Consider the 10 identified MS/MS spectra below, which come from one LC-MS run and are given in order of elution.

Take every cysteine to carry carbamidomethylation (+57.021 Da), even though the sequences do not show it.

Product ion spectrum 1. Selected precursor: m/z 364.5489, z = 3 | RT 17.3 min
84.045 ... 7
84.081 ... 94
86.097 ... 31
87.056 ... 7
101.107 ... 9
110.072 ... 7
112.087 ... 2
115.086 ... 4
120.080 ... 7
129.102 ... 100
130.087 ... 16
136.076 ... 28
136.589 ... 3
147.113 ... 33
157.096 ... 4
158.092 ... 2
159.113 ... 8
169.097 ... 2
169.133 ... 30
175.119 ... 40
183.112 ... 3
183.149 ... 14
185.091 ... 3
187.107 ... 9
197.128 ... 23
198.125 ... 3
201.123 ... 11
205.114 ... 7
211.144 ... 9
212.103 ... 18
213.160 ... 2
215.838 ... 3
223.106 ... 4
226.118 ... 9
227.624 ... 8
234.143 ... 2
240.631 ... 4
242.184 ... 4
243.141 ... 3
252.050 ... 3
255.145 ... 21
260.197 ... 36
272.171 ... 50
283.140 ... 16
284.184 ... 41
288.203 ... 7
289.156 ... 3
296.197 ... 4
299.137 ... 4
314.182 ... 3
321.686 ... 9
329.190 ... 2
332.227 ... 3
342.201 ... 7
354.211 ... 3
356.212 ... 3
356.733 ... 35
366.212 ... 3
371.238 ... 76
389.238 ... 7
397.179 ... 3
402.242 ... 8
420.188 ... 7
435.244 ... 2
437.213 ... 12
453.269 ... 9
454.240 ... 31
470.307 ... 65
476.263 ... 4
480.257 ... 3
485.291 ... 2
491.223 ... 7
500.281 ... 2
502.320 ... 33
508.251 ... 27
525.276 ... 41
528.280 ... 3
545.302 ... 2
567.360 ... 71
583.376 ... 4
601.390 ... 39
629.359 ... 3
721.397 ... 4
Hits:
- KNPNAPVVPR: confident
Mods: none
Formula: C48H82N16O13
Bonds covered: 7 of 9
Annotated peaks: 175.12 -> y1; 272.17 -> y2; 136.59 -> y2++; 371.24 -> y3; 470.31 -> y4; 567.36 -> y5; 284.18 -> y5++; 243.14 -> b2; 454.24 -> b4; 227.62 -> b4++; 525.28 -> b5; 721.40 -> b7; 158.09 -> y1-NH3; 255.15 -> y2-NH3; 354.21 -> y3-NH3; 226.12 -> b2-NH3; 437.21 -> b4-NH3; 508.25 -> b5-NH3; 101.11 -> a1; 283.14 -> int(PNA); 296.20 -> int(PVV); 397.18 -> int(NPNA); 84.08 -> imm K-NH3; 87.06 -> imm N; 112.09 -> imm R-NH3

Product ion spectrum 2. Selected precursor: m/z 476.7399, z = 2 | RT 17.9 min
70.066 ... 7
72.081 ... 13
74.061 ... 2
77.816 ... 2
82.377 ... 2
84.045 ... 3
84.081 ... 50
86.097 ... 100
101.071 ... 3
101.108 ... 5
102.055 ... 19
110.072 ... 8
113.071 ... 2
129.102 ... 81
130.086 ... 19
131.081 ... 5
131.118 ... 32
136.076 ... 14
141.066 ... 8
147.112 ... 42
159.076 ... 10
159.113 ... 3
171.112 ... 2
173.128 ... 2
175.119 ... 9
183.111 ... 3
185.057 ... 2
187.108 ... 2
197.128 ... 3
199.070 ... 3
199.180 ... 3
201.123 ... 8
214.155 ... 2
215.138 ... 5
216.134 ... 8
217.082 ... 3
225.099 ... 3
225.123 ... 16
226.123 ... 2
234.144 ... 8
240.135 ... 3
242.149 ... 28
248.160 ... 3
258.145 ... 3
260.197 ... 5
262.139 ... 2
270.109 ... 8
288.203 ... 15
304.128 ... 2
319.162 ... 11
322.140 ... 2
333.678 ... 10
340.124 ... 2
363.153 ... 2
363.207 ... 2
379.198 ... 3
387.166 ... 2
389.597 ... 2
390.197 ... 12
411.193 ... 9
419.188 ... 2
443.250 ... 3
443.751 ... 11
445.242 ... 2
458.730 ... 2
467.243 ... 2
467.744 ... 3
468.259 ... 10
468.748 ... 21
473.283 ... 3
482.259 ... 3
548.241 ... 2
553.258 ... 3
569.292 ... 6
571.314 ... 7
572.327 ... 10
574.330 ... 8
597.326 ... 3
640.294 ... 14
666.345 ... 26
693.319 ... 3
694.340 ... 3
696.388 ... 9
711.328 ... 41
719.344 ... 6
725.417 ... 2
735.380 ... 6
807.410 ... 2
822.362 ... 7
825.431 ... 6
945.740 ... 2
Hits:
- LQASYAGDK: confident
Mods: none
Formula: C41H65N11O15
Bonds covered: 7 of 8
Annotated peaks: 147.11 -> y1; 262.14 -> y2; 319.16 -> y3; 390.20 -> y4; 553.26 -> y5; 640.29 -> y6; 711.33 -> y7; 242.15 -> b2; 129.10 -> y1-H2O; 130.09 -> y1-NH3; 693.32 -> y7-H2O; 822.36 -> y8-NH3; 411.19 -> y8-H2O++; 225.12 -> b2-NH3; 214.16 -> a2; 304.13 -> int(ASY-H2O); 322.14 -> int(ASY); 84.05 -> imm Q-NH3; 84.08 -> imm K-NH3; 86.10 -> imm L/I; 101.07 -> imm Q; 101.11 -> imm K; 136.08 -> imm Y

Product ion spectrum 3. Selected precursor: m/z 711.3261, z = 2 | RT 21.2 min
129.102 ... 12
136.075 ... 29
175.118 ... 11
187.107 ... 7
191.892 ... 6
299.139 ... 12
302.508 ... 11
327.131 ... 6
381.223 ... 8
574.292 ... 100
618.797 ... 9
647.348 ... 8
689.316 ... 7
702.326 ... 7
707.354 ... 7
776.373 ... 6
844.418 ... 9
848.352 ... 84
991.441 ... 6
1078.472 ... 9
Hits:
- YYSYRDPNSTR: fairly confident
Mods: none
Formula: C62H88N18O21
Bonds covered: 4 of 10
Annotated peaks: 175.12 -> y1; 574.29 -> y5; 689.32 -> y6; 327.13 -> b2; 848.35 -> b6; 991.44 -> y8-NH3; 1078.47 -> y9-NH3; 299.14 -> a2; 702.33 -> precursor-H2O++; 136.08 -> imm Y

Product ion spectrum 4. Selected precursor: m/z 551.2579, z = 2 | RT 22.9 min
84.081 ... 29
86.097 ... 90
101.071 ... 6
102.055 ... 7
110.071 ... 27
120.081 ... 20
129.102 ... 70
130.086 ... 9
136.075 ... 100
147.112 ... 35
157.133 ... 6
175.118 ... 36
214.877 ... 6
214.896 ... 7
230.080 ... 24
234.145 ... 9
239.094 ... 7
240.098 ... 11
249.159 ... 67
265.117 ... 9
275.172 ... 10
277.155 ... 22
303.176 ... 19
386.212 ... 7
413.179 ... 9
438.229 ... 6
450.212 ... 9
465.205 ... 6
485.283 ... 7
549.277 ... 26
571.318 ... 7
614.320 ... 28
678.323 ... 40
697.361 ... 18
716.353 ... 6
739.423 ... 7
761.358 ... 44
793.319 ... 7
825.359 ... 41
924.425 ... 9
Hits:
- IYM[+15.9949]EVM[+15.9949]GAR: confident
Mods: oxidation on M3 and oxidation on M6
Formula: C46H76N12O15S2
Bonds covered: 6 of 8
Annotated peaks: 175.12 -> y1; 303.18 -> y3; 450.21 -> y4; 549.28 -> y5; 678.32 -> y6; 825.36 -> y7; 413.18 -> y7++; 277.16 -> b2; 386.21 -> y4-CH4SO; 485.28 -> y5-CH4SO; 614.32 -> y6-CH4SO; 761.36 -> y7-CH4SO; 924.43 -> y8-CH4SO; 249.16 -> a2; 86.10 -> imm L/I; 102.06 -> imm E; 136.08 -> imm Y

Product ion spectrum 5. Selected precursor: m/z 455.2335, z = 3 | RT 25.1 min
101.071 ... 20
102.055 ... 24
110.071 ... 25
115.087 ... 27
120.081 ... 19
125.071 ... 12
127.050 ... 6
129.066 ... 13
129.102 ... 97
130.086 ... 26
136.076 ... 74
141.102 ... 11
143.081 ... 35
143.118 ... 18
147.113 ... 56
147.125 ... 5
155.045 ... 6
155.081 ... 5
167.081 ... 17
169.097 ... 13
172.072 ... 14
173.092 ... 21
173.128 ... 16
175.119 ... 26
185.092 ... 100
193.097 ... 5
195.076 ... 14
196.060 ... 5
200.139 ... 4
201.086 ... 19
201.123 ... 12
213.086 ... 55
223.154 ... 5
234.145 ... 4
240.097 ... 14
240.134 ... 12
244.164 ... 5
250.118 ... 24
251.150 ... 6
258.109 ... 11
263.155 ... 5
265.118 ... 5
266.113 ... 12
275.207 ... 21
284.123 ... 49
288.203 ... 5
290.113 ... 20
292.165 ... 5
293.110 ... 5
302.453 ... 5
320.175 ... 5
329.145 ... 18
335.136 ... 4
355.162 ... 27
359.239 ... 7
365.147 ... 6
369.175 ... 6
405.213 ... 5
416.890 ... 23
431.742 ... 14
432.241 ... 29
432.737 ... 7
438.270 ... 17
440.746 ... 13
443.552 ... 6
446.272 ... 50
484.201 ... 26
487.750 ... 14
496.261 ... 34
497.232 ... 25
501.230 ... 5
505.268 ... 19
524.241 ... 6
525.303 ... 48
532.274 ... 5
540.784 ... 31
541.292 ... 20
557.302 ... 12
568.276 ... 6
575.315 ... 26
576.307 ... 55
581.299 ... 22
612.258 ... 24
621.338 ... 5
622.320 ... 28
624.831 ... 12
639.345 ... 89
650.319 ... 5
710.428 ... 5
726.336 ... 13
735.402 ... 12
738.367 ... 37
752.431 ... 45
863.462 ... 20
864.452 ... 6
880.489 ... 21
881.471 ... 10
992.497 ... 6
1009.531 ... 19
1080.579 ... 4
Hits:
- DPAAEQLNSYKK: confident
Mods: none
Formula: C59H94N16O21
Bonds covered: 11 of 11
Annotated peaks: 147.11 -> y1; 275.21 -> y2; 438.27 -> y3; 525.30 -> y4; 263.16 -> y4++; 639.35 -> y5; 320.18 -> y5++; 752.43 -> y6; 880.49 -> y7; 440.75 -> y7++; 1009.53 -> y8; 505.27 -> y8++; 540.78 -> y9++; 576.31 -> y10++; 624.83 -> y11++; 416.89 -> y11+++; 213.09 -> b2; 284.12 -> b3; 355.16 -> b4; 484.20 -> b5; 612.26 -> b6; 129.10 -> y1-H2O; 130.09 -> y1-NH3; 621.34 -> y5-H2O; 622.32 -> y5-NH3; 735.40 -> y6-NH3; 863.46 -> y7-NH3; 431.74 -> y7-H2O++; 992.50 -> y8-NH3; 496.26 -> y8-H2O++; 532.27 -> y9-NH3++; 195.08 -> b2-H2O; 266.11 -> b3-H2O; 185.09 -> a2; 115.09 -> int(AA-CO); 141.10 -> int(PA-CO); 143.08 -> int(AA); 169.10 -> int(PA); 173.09 -> int(AE-CO); 201.09 -> int(AE); 240.10 -> int(EQ-H2O); 240.13 -> int(PAA); 258.11 -> int(EQ); 292.17 -> int(YK); 329.15 -> int(AEQ); 365.15 -> int(NSY); 369.18 -> int(PAAE); 497.23 -> int(PAAEQ); 101.07 -> imm Q; 102.06 -> imm E; 136.08 -> imm Y
Probable second peptide in the scan: GNYESALR (2+), giving 172.07 -> b2; 175.12 -> y1; 288.20 -> y2; 335.14 -> b3; 359.24 -> y3; 446.27 -> y4; 575.32 -> y5

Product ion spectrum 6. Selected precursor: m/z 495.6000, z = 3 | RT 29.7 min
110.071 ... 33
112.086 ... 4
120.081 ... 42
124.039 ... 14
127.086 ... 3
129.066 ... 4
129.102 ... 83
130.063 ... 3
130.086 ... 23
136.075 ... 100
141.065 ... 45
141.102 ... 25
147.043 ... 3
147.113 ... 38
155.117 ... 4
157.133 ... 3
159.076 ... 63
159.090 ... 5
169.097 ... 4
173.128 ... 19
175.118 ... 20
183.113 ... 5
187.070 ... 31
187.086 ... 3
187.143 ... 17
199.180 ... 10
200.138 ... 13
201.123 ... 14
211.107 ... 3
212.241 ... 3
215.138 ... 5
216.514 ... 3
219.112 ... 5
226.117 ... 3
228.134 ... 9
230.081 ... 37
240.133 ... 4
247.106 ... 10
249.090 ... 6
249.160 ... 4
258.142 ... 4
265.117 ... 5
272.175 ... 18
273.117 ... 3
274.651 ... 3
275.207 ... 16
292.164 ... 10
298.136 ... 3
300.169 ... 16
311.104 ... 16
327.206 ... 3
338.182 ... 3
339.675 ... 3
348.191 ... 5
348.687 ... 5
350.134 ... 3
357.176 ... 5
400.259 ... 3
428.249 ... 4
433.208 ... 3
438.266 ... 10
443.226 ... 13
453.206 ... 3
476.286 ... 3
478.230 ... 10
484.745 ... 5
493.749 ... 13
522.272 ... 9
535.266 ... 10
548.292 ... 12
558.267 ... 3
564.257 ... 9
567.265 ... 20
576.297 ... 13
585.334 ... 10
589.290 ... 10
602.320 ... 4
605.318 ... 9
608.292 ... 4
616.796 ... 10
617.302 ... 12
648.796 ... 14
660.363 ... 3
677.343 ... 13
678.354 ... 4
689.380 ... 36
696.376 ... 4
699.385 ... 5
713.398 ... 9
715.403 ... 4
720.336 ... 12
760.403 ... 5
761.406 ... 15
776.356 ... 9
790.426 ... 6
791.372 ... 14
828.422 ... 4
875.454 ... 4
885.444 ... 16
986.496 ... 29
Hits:
- KNPAHFLLSTNDK: fairly confident
Mods: none
Formula: C66H105N19O20
Bonds covered: 5 of 12
Annotated peaks: 147.11 -> y1; 564.26 -> y5; 677.34 -> y6; 790.43 -> y7; 548.29 -> b5; 274.65 -> b5++; 129.10 -> y1-H2O; 130.09 -> y1-NH3; 226.12 -> b2-NH3; 339.68 -> b6-NH3++; 110.07 -> imm H; 120.08 -> imm F
Probable second peptide in the scan: GEYM[+15.9949]TGDQFYKK (3+), giving 187.07 -> b2; 275.21 -> y2; 350.13 -> b3; 585.33 -> y4; 713.40 -> y5; 828.42 -> y6; 885.44 -> y7; 986.50 -> y8

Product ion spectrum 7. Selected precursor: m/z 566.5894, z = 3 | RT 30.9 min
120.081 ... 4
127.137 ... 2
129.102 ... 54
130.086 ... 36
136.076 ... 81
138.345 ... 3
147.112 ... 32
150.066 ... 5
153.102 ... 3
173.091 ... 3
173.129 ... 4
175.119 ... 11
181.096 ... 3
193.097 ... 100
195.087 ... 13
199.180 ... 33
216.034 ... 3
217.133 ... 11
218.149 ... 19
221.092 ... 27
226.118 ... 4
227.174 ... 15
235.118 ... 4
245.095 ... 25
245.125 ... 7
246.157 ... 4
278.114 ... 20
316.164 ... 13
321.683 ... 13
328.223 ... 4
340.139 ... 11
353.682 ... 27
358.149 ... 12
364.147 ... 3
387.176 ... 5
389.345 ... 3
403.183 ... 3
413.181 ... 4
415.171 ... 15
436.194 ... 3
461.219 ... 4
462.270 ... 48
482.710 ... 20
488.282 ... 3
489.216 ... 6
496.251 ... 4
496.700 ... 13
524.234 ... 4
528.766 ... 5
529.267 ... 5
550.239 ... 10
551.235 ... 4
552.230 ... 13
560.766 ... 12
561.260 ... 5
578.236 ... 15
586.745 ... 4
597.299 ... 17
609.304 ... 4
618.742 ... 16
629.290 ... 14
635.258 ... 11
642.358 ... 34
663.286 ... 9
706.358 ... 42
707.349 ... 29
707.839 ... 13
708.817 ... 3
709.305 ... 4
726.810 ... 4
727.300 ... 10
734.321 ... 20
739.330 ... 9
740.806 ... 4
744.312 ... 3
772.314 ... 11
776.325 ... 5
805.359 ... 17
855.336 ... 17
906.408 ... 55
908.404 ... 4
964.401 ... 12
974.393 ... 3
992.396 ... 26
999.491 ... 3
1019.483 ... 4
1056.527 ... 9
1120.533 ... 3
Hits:
- GYGYHGYGHPM[+15.9949]PFAK: confident
Mods: oxidation on M11
Formula: C80H104N20O20S
Bonds covered: 11 of 14
Annotated peaks: 147.11 -> y1; 218.15 -> y2; 462.27 -> y4; 609.30 -> y5; 706.36 -> y6; 353.68 -> y6++; 1120.53 -> y10; 560.77 -> y10++; 629.29 -> y11++; 739.33 -> y13++; 221.09 -> b2; 278.11 -> b3; 578.24 -> b5; 635.26 -> b6; 855.34 -> b8; 992.40 -> b9; 496.70 -> b9++; 618.74 -> b11++; 740.81 -> b13++; 776.33 -> b14++; 129.10 -> y1-H2O; 130.09 -> y1-NH3; 642.36 -> y6-CH4SO; 321.68 -> y6-CH4SO++; 1056.53 -> y10-CH4SO; 528.77 -> y10-CH4SO++; 974.39 -> b9-H2O; 193.10 -> a2; 550.24 -> a5; 964.40 -> a9; 195.09 -> int(HG); 217.13 -> int(PF-CO); 235.12 -> int(HP); 245.10 -> int(PM[+15.9949]); 245.13 -> int(PF); 316.16 -> int(PFA); 358.15 -> int(GYH); 415.17 -> int(GYHG); 489.22 -> int(PM[+15.9949]PF); 120.08 -> imm F; 136.08 -> imm Y; 529.27 -> y10-CH4SO++ isotope

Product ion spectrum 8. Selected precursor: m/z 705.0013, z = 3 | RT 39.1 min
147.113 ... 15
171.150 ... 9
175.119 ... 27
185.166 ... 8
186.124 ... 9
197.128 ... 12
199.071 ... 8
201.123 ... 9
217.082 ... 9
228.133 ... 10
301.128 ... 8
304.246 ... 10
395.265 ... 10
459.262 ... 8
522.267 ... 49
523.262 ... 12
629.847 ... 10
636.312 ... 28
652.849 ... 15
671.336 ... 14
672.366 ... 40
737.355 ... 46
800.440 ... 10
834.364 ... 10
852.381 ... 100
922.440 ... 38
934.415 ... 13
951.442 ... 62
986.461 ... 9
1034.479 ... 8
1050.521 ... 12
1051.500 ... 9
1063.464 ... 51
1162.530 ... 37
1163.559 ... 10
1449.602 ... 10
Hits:
- DKIQQM[+15.9949]SSEVVDTNPYSR: fairly confident
Mods: oxidation on M6
Formula: C87H141N25O34S
Bonds covered: 8 of 17
Annotated peaks: 175.12 -> y1; 522.27 -> y4; 636.31 -> y5; 737.36 -> y6; 852.38 -> y7; 951.44 -> y8; 1050.52 -> y9; 934.42 -> b8; 1063.46 -> b9; 1162.53 -> b10; 834.36 -> y7-H2O; 199.07 -> int(SE-H2O); 217.08 -> int(SE)

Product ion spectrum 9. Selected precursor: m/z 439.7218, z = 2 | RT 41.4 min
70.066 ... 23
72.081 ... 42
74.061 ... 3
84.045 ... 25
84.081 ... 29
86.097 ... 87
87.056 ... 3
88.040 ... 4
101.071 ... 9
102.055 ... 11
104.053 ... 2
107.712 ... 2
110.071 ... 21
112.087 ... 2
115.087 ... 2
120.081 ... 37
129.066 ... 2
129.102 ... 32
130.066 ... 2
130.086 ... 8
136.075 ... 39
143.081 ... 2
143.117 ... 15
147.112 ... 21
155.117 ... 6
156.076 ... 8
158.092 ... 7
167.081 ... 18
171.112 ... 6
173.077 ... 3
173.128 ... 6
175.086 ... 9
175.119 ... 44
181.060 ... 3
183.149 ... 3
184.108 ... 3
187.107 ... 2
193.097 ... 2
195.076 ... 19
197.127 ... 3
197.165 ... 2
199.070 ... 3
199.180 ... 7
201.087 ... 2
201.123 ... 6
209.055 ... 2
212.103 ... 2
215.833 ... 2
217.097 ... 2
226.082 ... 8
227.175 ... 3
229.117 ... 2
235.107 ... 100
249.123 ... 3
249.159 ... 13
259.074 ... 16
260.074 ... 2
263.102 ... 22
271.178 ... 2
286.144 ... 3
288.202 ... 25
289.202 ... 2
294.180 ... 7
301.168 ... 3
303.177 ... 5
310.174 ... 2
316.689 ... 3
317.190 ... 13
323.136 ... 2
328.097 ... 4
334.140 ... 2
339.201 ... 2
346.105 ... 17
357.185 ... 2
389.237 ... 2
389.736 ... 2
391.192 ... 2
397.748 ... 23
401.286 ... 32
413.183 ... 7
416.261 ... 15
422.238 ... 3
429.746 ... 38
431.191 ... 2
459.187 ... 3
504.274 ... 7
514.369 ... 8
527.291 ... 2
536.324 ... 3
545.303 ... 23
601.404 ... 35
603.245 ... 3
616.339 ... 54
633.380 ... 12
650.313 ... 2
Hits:
- DFAELQR: confident
Mods: none
Formula: C38H59N11O13
Bonds covered: 5 of 6
Annotated peaks: 175.12 -> y1; 303.18 -> y2; 416.26 -> y3; 545.30 -> y4; 616.34 -> y5; 263.10 -> b2; 334.14 -> b3; 158.09 -> y1-NH3; 527.29 -> y4-H2O; 88.04 -> a1; 235.11 -> a2; 84.05 -> imm E-H2O; 86.10 -> imm L/I; 101.07 -> imm Q; 102.06 -> imm E; 112.09 -> imm R-NH3; 120.08 -> imm F

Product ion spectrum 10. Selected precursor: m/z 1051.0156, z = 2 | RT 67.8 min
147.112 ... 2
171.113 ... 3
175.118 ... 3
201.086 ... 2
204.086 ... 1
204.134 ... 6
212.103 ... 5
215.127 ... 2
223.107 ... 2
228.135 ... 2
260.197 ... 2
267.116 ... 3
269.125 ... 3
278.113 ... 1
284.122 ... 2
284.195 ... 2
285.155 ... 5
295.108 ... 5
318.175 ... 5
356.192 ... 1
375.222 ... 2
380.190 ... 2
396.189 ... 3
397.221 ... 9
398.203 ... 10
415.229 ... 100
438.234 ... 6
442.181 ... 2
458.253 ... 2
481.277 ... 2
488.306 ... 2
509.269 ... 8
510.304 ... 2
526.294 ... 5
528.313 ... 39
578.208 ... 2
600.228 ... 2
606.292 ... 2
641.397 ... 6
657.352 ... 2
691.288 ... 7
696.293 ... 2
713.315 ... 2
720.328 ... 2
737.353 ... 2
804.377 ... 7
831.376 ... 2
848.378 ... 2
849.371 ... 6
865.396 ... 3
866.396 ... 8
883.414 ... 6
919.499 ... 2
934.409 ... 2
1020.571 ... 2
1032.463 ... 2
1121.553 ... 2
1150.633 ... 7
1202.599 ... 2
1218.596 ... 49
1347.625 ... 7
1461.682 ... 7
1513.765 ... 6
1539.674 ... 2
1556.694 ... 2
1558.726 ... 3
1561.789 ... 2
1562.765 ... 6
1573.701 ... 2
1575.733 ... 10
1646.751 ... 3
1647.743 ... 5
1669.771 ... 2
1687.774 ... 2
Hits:
- GLLGNANNEPSDDYILPNGK: confident
Mods: none
Formula: C90H141N25O33
Bonds covered: 15 of 19
Annotated peaks: 147.11 -> y1; 204.13 -> y2; 318.18 -> y3; 415.23 -> y4; 528.31 -> y5; 641.40 -> y6; 919.50 -> y8; 1121.55 -> y10; 1218.60 -> y11; 1347.63 -> y12; 1461.68 -> y13; 1575.73 -> y14; 1646.75 -> y15; 171.11 -> b2; 284.20 -> b3; 526.29 -> b6; 883.41 -> b9; 1573.70 -> b15; 397.22 -> y4-H2O; 398.20 -> y4-NH3; 1558.73 -> y14-NH3; 438.23 -> b5-NH3; 509.27 -> b6-NH3; 737.35 -> b8-NH3; 866.40 -> b9-NH3; 1556.69 -> b15-NH3; 1669.77 -> b16-NH3; 212.10 -> int(PN); 269.13 -> int(PNG); 285.16 -> int(LGN); 356.19 -> int(LGNA); 578.21 -> int(PSDDY); 691.29 -> int(PSDDYI); 1647.74 -> y15 isotope

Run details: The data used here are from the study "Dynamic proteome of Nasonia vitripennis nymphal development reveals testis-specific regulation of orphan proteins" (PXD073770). Origin (species): Nasonia vitripennis. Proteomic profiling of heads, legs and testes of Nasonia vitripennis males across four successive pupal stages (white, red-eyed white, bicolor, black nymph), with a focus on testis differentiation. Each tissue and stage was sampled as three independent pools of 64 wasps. Protease used: trypsin. Spectra were acquired on Q Exactive HF.